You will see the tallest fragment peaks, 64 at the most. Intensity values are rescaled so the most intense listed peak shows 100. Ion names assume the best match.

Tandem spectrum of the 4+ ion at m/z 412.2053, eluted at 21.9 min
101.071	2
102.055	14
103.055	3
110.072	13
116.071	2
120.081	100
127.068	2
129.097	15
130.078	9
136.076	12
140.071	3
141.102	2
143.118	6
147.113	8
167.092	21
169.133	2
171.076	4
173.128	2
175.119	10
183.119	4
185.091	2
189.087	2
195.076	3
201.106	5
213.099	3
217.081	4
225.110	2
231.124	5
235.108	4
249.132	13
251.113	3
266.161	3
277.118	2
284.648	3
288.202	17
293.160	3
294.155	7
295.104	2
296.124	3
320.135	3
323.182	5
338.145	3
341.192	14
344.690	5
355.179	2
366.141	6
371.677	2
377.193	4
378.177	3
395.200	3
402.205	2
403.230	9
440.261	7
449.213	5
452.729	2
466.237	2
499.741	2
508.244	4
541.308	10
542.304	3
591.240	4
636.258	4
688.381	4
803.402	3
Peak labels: 147.113 -> y1, 341.192 -> y2, 440.261 -> y3, 541.308 -> y4, 688.381 -> y5, 344.690 -> y5++, 803.402 -> y6, 402.205 -> y6++, 452.729 -> y7++, 266.161 -> b2, 395.200 -> b3, 466.237 -> b4, 371.677 -> b6++, 323.182 -> y2-H2O, 508.244 -> y8-H2O++, 249.132 -> b2-NH3, 377.193 -> b3-H2O, 378.177 -> b3-NH3, 449.213 -> b4-NH3, 225.110 -> b4-NH3++, 189.087 -> internal TD-CO, 217.081 -> internal TD, 277.118 -> internal FE, 294.155 -> internal VH(cam), 320.135 -> internal HEA-H2O, 338.145 -> internal HEA, 102.055 -> imm E, 110.072 -> imm H, 120.081 -> imm F
Peptide: KHEAFETDFTVH(cam)K
Conf.: fairly confident
Runners-up: none in contention
Modified residues: carbamidomethylation on H12
Theoretical neutral mass: 1644.7896 Da
Explained intensity: 58%
Bonds covered: 10 of 12
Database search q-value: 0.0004
Source protein: Spectrin alpha chain, non-erythrocytic 1 (SPTAN1, Q13813)
Position in protein: 1911-1923
Residues the ladder does not order: K1-H2, F5-E6

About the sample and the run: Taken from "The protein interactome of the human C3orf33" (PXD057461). The sample comes from Homo sapiens. Sample details: strain: U2OS; material: cells; genotype: stable expression of 3xFlag-tagged C3orf33; treatment: anti-Flag affinity purification; medium: DMEM high glucose with 10% FBS; extract: anti-Flag bead eluate (3xFlag peptide competition). Digestion was done with trypsin. The instrument was Q Exactive.